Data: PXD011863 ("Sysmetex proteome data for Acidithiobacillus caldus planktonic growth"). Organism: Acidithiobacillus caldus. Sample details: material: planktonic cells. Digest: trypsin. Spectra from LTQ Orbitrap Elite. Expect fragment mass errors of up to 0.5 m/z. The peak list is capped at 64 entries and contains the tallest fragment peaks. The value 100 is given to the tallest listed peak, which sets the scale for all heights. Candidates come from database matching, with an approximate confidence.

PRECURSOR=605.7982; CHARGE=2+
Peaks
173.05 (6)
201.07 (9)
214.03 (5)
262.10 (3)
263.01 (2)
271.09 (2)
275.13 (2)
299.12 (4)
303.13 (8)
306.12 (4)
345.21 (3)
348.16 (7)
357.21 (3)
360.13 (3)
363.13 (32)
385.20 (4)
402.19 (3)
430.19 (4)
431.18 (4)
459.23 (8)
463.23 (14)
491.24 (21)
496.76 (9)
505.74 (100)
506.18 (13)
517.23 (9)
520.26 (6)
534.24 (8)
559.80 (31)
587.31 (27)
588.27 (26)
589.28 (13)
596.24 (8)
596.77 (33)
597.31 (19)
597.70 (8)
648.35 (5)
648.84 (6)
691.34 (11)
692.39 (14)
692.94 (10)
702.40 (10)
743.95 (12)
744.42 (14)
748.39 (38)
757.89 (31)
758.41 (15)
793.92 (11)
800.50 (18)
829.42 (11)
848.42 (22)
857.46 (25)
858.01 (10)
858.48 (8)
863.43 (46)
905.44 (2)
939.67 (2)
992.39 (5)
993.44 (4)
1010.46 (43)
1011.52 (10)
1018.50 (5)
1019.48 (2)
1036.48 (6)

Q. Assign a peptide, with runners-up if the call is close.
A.
1) SLFDGSLQGMR: confident, 99%

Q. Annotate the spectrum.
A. 173.05 -> a2 | 201.07 -> b2 | 306.12 -> y2 | 345.21 -> y3-H2O | 348.16 -> b3 | 363.13 -> y3 | 463.23 -> b4 | 491.24 -> y4 | 496.76 -> y9-H2O^2 | 505.74 -> y9^2 | 520.26 -> b5 | 587.31 -> y5-NH3 | 596.77 -> prec-H2O^2 | 691.34 -> y6 | 692.39 -> a7 | 702.40 -> b7-H2O | 748.39 -> y7 | 848.42 -> b8 | 863.43 -> y8 | 905.44 -> b9 | 992.39 -> y9-H2O | 1010.46 -> y9 | 1011.52 -> y9 iso1 | 1018.50 -> b10-H2O | 1036.48 -> b10

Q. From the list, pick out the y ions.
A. y2, y3, y4, y6, y7, y8 and y9.

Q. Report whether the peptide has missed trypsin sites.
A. Zero missed sites.

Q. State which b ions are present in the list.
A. b2, b3, b4, b5, b8, b9 and b10.